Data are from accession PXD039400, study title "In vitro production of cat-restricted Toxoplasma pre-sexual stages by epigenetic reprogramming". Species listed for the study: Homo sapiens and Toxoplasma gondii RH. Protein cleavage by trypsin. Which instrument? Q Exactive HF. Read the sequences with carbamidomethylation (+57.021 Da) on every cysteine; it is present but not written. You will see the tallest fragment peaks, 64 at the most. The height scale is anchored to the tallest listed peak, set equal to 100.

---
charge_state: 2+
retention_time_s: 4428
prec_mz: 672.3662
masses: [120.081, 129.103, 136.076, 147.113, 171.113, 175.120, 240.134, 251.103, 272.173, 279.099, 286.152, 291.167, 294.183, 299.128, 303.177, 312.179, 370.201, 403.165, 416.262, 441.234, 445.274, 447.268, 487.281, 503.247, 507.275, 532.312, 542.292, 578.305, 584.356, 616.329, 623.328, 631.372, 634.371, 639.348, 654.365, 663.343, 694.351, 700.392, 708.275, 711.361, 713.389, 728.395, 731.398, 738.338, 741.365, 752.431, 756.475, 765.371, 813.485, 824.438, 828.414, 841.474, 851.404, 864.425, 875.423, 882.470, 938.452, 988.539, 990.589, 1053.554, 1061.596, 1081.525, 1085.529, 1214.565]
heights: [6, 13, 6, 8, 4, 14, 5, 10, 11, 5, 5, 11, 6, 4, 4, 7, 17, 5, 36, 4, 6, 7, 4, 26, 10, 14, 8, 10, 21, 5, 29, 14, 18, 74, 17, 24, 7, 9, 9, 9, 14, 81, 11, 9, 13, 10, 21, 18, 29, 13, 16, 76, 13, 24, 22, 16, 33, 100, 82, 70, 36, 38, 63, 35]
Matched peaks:
- y1-H2O, 129.103
- y1, 147.113
- b2, 286.152
- y3, 291.167
- y5, 503.247
- y6, 616.329
- b6-NH3, 711.361
- b6, 728.395
- a7, 813.485
- b7, 841.474
- b9, 1053.554
What it could be:
1. REISIELPDGSK - 90%
Molecular formula: C57H98N16O21 | Explained intensity: 25% | Cleavages seen: 5 of 11 | Protein's organism: Toxoplasma gondii | Measured neutral mass: 1342.718 Da